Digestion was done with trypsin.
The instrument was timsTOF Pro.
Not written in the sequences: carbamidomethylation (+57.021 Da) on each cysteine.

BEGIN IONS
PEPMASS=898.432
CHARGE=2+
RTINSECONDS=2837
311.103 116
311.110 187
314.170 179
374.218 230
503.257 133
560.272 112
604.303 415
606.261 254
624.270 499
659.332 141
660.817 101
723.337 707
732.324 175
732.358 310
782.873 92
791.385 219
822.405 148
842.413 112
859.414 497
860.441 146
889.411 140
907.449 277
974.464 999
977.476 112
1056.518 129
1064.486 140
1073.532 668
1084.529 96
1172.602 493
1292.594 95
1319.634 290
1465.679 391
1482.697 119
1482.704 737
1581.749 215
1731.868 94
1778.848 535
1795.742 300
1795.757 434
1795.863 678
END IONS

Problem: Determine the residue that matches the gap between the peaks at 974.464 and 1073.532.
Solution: That is a gap of 99.068, so it matches valine (V) (residue mass 99.068).

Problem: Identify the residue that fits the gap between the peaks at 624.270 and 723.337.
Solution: That is a gap of 99.067, so it matches valine (V) (residue mass 99.068).

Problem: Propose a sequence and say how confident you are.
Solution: DVVYM(ox)VVNQQTEQAR
How sure: 99%
Other contenders: none in contention

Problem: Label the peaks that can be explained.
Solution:
974.464,y8
1482.704,y12
723.337,b6
1795.863,precursor
1073.532,y9
624.270,b5
1172.602,y10
604.303,y5
1465.679,y12-NH3
732.358,y6
1319.634,y11
606.261,b5-H2O
374.218,y3
791.385,y13^2
1581.749,y13
314.170,b3
822.405,b7
503.257,y4
1056.518,y9-NH3
311.103,int YM(ox)
560.272,b5-CH4SO
842.413,y7-H2O
782.873,y13-NH3^2

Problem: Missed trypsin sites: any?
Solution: The peptide contains none.

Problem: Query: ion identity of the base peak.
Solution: The peak at m/z 974.464 is assigned to y8, which represents the last 8 residues (NQQTEQAR), charge 1+.

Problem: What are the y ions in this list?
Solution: y3, y4, y5, y6, y8, y9, y10, y11, y12 and y13.